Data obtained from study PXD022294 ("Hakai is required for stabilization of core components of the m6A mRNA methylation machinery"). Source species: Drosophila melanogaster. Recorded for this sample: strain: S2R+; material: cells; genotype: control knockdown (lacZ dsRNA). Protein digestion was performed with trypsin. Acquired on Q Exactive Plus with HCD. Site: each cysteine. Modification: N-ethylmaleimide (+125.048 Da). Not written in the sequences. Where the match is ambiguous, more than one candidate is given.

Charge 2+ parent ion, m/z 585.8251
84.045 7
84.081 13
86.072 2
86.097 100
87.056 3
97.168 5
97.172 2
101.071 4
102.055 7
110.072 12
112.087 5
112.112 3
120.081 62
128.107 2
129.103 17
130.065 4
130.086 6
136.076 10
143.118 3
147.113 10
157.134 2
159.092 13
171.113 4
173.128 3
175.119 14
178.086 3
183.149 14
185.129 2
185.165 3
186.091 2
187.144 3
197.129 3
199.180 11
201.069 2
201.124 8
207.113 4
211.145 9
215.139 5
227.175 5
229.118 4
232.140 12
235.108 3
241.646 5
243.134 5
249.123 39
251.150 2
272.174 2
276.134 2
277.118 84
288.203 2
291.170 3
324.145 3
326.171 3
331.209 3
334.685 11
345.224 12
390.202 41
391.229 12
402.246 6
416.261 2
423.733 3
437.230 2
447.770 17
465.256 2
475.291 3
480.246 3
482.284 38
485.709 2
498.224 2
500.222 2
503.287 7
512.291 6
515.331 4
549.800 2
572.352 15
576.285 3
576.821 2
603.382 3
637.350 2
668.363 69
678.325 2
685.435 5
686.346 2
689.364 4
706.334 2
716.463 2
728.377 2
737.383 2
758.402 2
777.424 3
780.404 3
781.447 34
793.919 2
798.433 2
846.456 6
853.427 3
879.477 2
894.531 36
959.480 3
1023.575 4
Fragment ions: 175.119 = y_1, 232.140 = y_2, 345.224 = y_3, 482.284 = y_4, 241.646 = y_4 2+, 668.363 = y_5, 334.685 = y_5 2+, 781.447 = y_6, 391.229 = y_6 2+, 894.531 = y_7, 447.770 = y_7 2+, 1023.575 = y_8, 512.291 = y_8 2+, 277.118 = b_2, 390.202 = b_3, 503.287 = b_4, 689.364 = b_5, 465.256 = y_4-NH3, 326.171 = y_5-NH3 2+, 249.123 = a_2, 475.291 = a_4, 576.821 = parent-H2O 2+, 143.118 = internal LG-CO, 171.113 = internal LG, 199.180 = internal LL-CO, 215.139 = internal EL-CO, 227.175 = internal LL, 243.134 = internal EL, 251.150 = internal HL, 324.145 = internal WH, 437.230 = internal LWH, 84.045 = imm(E-H2O), 86.097 = imm(L/I), 102.055 = imm(E), 110.072 = imm(H), 112.087 = imm(R-NH3), 120.081 = imm(F), 159.092 = imm(W)
Best candidate: FELLWHLGR 0.99
Mods: none
Molecular formula: C57H83N15O12
Calculated mass: 1169.6346 Da
Share of listed intensity explained: 74%
Backbone bonds with an ion: 8 of 8